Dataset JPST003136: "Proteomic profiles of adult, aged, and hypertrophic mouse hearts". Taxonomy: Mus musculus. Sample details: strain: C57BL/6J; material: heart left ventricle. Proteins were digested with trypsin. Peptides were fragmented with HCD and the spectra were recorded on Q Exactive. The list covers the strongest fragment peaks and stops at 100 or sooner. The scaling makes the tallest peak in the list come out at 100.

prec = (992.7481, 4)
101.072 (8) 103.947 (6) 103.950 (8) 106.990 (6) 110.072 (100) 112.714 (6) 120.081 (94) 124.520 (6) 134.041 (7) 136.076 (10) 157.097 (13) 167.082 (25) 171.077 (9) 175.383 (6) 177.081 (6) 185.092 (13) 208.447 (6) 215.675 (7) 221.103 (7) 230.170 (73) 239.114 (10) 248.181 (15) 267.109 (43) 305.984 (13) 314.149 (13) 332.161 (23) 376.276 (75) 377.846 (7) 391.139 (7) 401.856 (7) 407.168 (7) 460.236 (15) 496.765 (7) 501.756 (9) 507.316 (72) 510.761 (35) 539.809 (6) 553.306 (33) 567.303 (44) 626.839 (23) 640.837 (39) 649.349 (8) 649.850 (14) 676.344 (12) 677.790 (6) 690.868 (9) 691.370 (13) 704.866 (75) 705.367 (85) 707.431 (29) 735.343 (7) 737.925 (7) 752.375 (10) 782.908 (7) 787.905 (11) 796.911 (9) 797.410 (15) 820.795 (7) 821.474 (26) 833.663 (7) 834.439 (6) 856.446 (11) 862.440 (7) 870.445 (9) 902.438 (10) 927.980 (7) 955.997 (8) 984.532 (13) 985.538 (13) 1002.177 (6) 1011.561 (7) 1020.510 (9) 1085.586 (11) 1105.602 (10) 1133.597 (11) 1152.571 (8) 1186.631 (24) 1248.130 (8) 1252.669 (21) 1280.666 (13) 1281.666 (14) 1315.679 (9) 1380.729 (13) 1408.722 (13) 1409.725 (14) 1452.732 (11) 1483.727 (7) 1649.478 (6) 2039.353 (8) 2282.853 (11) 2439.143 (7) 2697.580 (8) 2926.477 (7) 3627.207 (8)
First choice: [TMT6plex]-FRC[Carbamidomethyl]PETLFQPSFIGM[Oxidation]ESAGIHETTYNSIMK[TMT6plex] isolated at M+2
Conf.: 0.99
Next best: none found
Formula: C171[13C]8H275N41[15N]2O52S3
Monoisotopic mass: 3964.9567 Da
Explained intensity: 74%
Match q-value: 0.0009
Order not shown by the fragments: F1-E5, P10-S11, I13-I20, S27-I28
Peak labels:
  376.276 y(1)
  507.316 y(2)
  707.431 y(4)
  821.474 y(5)
  984.532 y(6)
  1085.586 y(7)
  1186.631 y(8)
  1315.679 y(9)
  1452.732 y(10)
  460.236 b(5) 2+
  1020.510 b(6)
  510.761 b(6) 2+
  1133.597 b(7)
  567.303 b(7) 2+
  1280.666 b(8)
  640.837 b(8) 2+
  1408.722 b(9)
  704.866 b(9) 2+
  796.911 b(11) 2+
  870.445 b(12) 2+
  676.344 b(3)-NH3
  902.438 b(5)-NH3
  501.756 b(6)-H2O 2+
  787.905 b(11)-H2O 2+
  1105.602 a(7)
  1252.669 a(8)
  1380.729 a(9)
  157.097 int(PS-CO)
  167.082 int(PS-H2O)
  185.092 int(PS)
  239.114 int(HE-CO)
  267.109 int(HE)
  314.149 int(PSF-H2O)
  332.161 int(PSF)
  101.072 immonium Q
  110.072 immonium H
  120.081 immonium F
  136.076 immonium Y
  230.170 intact tag
  705.367 b(9) 2+ 13C
  797.410 b(11) 2+ 13C
  985.538 y(6) 13C
  1281.666 b(8) 13C
  1409.725 b(9) 13C